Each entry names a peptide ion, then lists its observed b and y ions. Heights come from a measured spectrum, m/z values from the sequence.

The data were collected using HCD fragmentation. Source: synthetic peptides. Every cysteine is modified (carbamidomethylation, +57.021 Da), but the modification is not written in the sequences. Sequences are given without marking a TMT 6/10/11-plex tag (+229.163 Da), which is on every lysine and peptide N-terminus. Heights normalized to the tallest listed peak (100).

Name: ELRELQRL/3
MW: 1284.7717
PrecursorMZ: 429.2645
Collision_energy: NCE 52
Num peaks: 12
132.102 14 y_1
288.203 8 y_2
314.703 30 b_3^2+
359.213 100 b_1
379.224 10 b_4^2+
407.748 11 y_6^2+
416.262 37 y_3
435.766 2 b_5^2+
472.297 22 b_2
499.795 2 b_6^2+
529.346 11 y_4
658.388 7 y_5

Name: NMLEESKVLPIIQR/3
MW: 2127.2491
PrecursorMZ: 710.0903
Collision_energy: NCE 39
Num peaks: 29
175.119 100 y_1
303.178 15 y_2
344.213 53 b_1
416.262 14 y_3
475.254 41 b_2
529.346 5 y_4
588.338 25 b_3
598.408 8 y_8^2+
626.398 66 y_5
641.924 33 y_9^2+
645.860 69 b_7^2+
695.394 87 b_8^2+
706.445 22 y_10^2+
717.380 27 b_4
739.482 27 y_6
751.936 91 b_9^2+
770.967 12 y_11^2+
800.463 9 b_10^2+
827.509 13 y_12^2+
838.551 14 y_7
846.423 16 b_5
857.005 30 b_11^2+
893.029 13 y_13^2+
913.547 6 b_12^2+
933.455 4 b_6
977.576 16 b_13^2+
1282.841 2 y_9
1411.883 2 y_10
1540.926 2 y_11

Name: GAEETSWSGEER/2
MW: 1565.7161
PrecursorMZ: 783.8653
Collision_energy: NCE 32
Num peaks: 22
175.119 75 y_1
287.192 16 b_1
304.162 100 y_2
358.229 19 b_2
433.204 2 y_3
487.271 34 b_3
490.226 10 y_4
577.258 12 y_5
616.314 40 b_4
717.362 24 b_5
763.337 17 y_6
804.394 45 b_6
850.369 15 y_7
951.417 31 y_8
990.473 23 b_7
1077.505 19 b_8
1080.459 23 y_9
1134.526 12 b_9
1209.502 14 y_10
1263.569 47 b_10
1280.539 11 y_11
1392.612 32 b_11

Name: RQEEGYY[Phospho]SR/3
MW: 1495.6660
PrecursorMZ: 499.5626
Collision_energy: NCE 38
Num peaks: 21
175.119 70 y_1
193.639 19 b_1^2+
257.669 12 b_2^2+
262.151 32 y_2
322.190 50 b_3^2+
334.626 16 y_4^2+
363.136 5 y_5^2+
386.271 17 b_1
386.711 37 b_4^2+
415.222 37 b_5^2+
496.754 91 b_6^2+
505.181 75 y_3
618.268 31 b_7^2+
643.372 5 b_3
661.784 26 b_8^2+
668.244 36 y_4
725.265 100 y_5
829.437 5 b_5
854.308 13 y_6
983.351 5 y_7
992.500 6 b_6